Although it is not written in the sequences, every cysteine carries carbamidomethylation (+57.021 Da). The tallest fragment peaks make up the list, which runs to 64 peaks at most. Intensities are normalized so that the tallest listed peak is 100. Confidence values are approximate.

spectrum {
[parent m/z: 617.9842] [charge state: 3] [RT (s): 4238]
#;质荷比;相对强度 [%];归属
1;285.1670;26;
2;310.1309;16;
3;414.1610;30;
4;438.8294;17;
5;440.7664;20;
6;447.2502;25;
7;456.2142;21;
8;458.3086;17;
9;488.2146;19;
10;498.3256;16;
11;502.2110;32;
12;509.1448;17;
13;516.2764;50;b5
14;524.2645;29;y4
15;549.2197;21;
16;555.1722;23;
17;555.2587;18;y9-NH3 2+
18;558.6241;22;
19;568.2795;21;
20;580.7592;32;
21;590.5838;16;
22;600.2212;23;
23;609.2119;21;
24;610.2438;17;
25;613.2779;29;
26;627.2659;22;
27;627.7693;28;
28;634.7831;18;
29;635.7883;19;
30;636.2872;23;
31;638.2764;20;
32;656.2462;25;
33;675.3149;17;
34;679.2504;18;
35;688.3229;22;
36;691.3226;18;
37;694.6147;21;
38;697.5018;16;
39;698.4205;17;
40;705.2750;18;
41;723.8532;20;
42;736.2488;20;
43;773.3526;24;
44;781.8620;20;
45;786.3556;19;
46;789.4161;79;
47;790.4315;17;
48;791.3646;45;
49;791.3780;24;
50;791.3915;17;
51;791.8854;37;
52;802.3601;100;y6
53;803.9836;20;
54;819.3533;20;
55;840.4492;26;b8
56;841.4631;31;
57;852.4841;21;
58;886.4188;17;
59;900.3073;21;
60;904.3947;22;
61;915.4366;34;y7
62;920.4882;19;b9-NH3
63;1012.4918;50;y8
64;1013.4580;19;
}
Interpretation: LPFASPINPLYDTEFK
How sure: strong, 90%
Molecular formula: C89H130N18O25
Precursor mass error: -7.9 ppm
Share of listed intensity explained: 20%
Precursor neutral mass: 1850.931 Da
Order taken from the database: L1-S5, P6-N8, Y11-D12, T13-K16

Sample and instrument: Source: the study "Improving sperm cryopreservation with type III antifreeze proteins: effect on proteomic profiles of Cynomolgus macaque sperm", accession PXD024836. Protease for the digest: trypsin. MS instrument: timsTOF Pro.